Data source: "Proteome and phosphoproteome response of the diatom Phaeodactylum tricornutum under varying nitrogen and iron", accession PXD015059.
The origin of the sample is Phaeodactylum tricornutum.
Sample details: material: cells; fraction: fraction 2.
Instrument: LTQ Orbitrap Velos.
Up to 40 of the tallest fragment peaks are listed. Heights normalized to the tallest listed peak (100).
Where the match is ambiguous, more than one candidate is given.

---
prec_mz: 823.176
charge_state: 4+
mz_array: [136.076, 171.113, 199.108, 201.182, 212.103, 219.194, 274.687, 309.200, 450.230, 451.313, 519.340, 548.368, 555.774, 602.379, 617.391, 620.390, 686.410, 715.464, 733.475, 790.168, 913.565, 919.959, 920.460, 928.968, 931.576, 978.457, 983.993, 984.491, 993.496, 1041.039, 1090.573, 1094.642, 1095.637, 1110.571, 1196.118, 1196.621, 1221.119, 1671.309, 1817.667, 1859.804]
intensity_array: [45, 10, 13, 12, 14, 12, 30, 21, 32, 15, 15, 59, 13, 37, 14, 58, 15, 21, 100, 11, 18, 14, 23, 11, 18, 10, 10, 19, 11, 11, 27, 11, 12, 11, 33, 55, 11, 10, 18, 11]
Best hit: [iTRAQ8plex]-TLTIPTYLQDDSLREEPNPSS[Phospho]PK[iTRAQ8plex] [almost certain, 99%]
Formula: C127[13C]14H230N35[15N]2O50P
Calculated monoisotopic mass: 3288.6740 Da
Share of listed intensity explained: 79%
Neutral mass: 3288.675 Da
Matched peaks: y1+ 451.31, y2+ 548.37, y2++ 274.69, y5++ 450.23, y7++ 555.77, y13++ 920.46, b2+ 519.34, b3+ 620.39, b4+ 733.48, b6+ 931.58, b7+ 1094.64, b16++ 1090.57, b18++ 1196.12, y3-H3PO4+ 617.39, y3-H3PO4++ 309.20, y14-H3PO4++ 928.97, b3-H2O+ 602.38, b4-H2O+ 715.46, b6-H2O+ 913.57, int(PT-CO) 171.11, int(PT) 199.11, int(PN) 212.10, imm Y 136.08, b7+ iso1 1095.64, b18++ iso1 1196.62